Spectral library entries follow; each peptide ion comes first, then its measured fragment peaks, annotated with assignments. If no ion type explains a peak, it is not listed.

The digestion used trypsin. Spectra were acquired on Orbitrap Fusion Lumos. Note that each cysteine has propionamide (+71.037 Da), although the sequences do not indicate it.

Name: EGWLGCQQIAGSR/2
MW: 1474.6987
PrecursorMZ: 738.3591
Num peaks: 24
159.078 4 a2
159.092 51 W immonium
169.060 2 b2-H2O
175.119 3 y1
244.110 3 int GW
262.152 3 y2
272.176 3 int WL-CO
300.172 3 int WL
319.173 14 y3
345.159 2 a3
355.141 14 b3-H2O
373.152 21 b3
390.211 28 y4
468.225 3 b4-H2O
488.191 3 int GCQQ
503.296 10 y5
525.247 4 b5-H2O
631.353 10 y6
645.331 2 y11^2+
742.386 5 y7-NH3
759.413 14 y7
933.459 21 y8
990.481 100 y9
1103.565 33 y10
Conf.: 99%

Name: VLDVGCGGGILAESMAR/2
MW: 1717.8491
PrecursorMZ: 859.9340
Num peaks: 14
175.119 9 y1
185.165 29 a2
213.160 27 b2
328.188 74 b3
464.228 17 y4
664.311 28 y6
777.391 38 y7
947.505 10 y9
1004.527 29 y10
1061.540 76 y11
1235.587 39 y12
1292.608 100 y13
1391.671 14 y14
1506.713 24 y15
Conf.: 99%